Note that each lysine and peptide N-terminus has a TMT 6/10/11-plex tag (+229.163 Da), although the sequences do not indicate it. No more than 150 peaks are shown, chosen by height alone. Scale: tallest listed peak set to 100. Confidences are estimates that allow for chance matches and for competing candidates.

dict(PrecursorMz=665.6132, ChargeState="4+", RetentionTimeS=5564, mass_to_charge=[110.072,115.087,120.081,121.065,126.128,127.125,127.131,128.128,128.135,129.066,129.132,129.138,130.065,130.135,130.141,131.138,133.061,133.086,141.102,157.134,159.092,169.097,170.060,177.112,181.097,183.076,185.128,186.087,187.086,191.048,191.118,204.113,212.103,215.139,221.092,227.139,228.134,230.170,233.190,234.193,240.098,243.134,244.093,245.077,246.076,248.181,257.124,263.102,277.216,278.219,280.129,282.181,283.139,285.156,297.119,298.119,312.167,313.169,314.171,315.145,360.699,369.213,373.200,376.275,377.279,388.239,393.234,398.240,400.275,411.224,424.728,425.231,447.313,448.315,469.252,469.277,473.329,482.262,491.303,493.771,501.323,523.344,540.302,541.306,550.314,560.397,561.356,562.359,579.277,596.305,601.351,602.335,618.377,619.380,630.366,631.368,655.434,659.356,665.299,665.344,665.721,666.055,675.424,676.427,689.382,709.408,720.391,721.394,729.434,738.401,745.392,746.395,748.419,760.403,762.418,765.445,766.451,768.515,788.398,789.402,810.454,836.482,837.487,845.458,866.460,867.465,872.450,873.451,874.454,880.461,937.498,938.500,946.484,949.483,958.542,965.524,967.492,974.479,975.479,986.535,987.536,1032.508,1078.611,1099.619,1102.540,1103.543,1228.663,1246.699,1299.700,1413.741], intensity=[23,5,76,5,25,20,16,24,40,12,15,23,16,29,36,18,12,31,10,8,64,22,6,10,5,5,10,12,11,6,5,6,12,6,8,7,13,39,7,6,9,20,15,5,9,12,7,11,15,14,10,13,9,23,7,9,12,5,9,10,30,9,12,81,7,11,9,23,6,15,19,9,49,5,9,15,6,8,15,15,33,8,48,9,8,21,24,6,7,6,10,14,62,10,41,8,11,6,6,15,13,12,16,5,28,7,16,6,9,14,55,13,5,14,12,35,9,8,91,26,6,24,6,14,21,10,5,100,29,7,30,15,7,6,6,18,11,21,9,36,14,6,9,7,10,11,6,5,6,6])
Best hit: GTLEDQIIEANPALEAFGNAK
Match probability: 0.98
Molecular formula: C112[13C]8H193N27[15N]2O38
Theoretical neutral mass: 2658.4270 Da
Backbone bonds with an ion: 18 of 20
From protein: Myosin-7 (MYH7, Q8MJU9)
Protein positions: 214-234
Organism: Equus caballus
Order taken from the database: G1-T2, P12-A13
Explained peaks: 376.275 y1, 447.313 y2, 561.356 y3, 618.377 y4, 765.445 y5, 836.482 y6, 965.524 y7, 1078.611 y8, 1246.699 y10, 388.239 b2, 501.323 b3, 630.366 b4, 745.392 b5, 873.451 b6, 986.535 b7, 1099.619 b8, 1228.663 b9, 1299.700 b10, 1413.741 b11, 601.351 y4-NH3, 748.419 y5-NH3, 473.329 a3, 845.458 a6, 958.542 a7, 282.181 int(PAL), 283.139 int(ANP), 314.171 int(IEA), 411.224 int(PALE), 482.262 int(PALEA), 120.081 imm(F), 230.170 whole tag, 126.128 tag reporter, 127.125 tag reporter, 127.131 tag reporter, 128.128 tag reporter, 128.135 tag reporter, 129.132 tag reporter, 129.138 tag reporter, 130.135 tag reporter, 130.141 tag reporter, 131.138 tag reporter, 377.279 y1 13C, 448.315 y2 13C, 562.359 y3 13C, 619.380 y4 13C, 631.368 b4 13C, 746.395 b5 13C, 766.451 y5 13C, 837.487 y6 13C, 874.454 b6 13C, 987.536 b7 13C

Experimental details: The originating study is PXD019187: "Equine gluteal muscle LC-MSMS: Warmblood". The sample was taken from Equus caballus. The sample: strain: Warmblood; material: gluteus medius muscle; mixed groups: myofibrillar myopathy and control horses in one TMT10 set; extract: RIPA buffer protein extract, tryptic peptides. The enzyme used for digestion was trypsin. Acquisition instrument: Q Exactive HF.